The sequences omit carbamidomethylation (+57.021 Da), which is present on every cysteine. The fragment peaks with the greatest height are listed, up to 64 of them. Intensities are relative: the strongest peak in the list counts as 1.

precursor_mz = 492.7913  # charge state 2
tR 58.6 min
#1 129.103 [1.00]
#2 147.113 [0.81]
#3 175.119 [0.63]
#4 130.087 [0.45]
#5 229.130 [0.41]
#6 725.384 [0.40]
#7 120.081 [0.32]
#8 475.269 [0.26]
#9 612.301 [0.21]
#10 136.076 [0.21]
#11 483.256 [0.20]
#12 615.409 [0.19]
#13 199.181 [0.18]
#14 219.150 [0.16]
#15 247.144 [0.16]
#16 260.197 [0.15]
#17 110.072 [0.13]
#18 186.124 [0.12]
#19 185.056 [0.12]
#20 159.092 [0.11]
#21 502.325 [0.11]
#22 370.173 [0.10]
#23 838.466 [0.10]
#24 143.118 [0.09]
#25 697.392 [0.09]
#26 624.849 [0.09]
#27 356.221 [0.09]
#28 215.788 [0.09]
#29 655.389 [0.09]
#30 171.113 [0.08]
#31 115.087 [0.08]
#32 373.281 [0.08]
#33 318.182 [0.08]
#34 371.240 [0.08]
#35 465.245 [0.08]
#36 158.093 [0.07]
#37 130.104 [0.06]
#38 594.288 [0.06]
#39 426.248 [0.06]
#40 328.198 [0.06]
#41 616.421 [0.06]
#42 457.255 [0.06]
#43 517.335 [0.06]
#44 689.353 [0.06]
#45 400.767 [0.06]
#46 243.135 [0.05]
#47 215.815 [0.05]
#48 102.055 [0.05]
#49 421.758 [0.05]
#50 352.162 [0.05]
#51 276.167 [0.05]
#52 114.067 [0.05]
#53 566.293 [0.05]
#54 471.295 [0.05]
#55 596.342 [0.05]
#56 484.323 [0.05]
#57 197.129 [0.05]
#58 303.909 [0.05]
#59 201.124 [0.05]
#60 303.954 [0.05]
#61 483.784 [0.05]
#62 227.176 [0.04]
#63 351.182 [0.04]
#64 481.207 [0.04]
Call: SN[-17.0265]GKIELIK [0.75]; or something else [0.25]
Observed mass: 983.568 Da
Annotation:
#1 129.103 [1.00] y1-H2O
#2 147.113 [0.81] y1
#3 175.119 [0.63] none
#4 130.087 [0.45] y1-NH3
#5 229.130 [0.41] none
#6 725.384 [0.40] b7
#7 120.081 [0.32] none
#8 475.269 [0.26] none
#9 612.301 [0.21] b6
#10 136.076 [0.21] none
#11 483.256 [0.20] b5
#12 615.409 [0.19] y5
#13 199.181 [0.18] none
#14 219.150 [0.16] none
#15 247.144 [0.16] none
#16 260.197 [0.15] y2
#17 110.072 [0.13] none
#18 186.124 [0.12] none
#19 185.056 [0.12] b2
#20 159.092 [0.11] none
#21 502.325 [0.11] y4
#22 370.173 [0.10] b4
#23 838.466 [0.10] b8
#24 143.118 [0.09] none
#25 697.392 [0.09] a7
#26 624.849 [0.09] none
#27 356.221 [0.09] int IEL
#28 215.788 [0.09] none
#29 655.389 [0.09] none
#30 171.113 [0.08] none
#31 115.087 [0.08] none
#32 373.281 [0.08] y3
#33 318.182 [0.08] none
#34 371.240 [0.08] none
#35 465.245 [0.08] b5-H2O
#36 158.093 [0.07] none
#37 130.104 [0.06] y1-H2O isotope
#38 594.288 [0.06] b6-H2O
#39 426.248 [0.06] none
#40 328.198 [0.06] none
#41 616.421 [0.06] none
#42 457.255 [0.06] none
#43 517.335 [0.06] none
#44 689.353 [0.06] none
#45 400.767 [0.06] y7 2+
#46 243.135 [0.05] none
#47 215.815 [0.05] none
#48 102.055 [0.05] imm(E)
#49 421.758 [0.05] none
#50 352.162 [0.05] b4-H2O
#51 276.167 [0.05] none
#52 114.067 [0.05] none
#53 566.293 [0.05] none
#54 471.295 [0.05] none
#55 596.342 [0.05] none
#56 484.323 [0.05] none
#57 197.129 [0.05] none
#58 303.909 [0.05] none
#59 201.124 [0.05] none
#60 303.954 [0.05] none
#61 483.784 [0.05] p-H2O 2+
#62 227.176 [0.04] none
#63 351.182 [0.04] none
#64 481.207 [0.04] none

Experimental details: Sample origin: Mus musculus. Sample conditions: genotype: wild type; health: healthy. The protein sample was treated with trypsin for digestion. Instrument used: Q Exactive HF-X. Fragmentation used: HCD.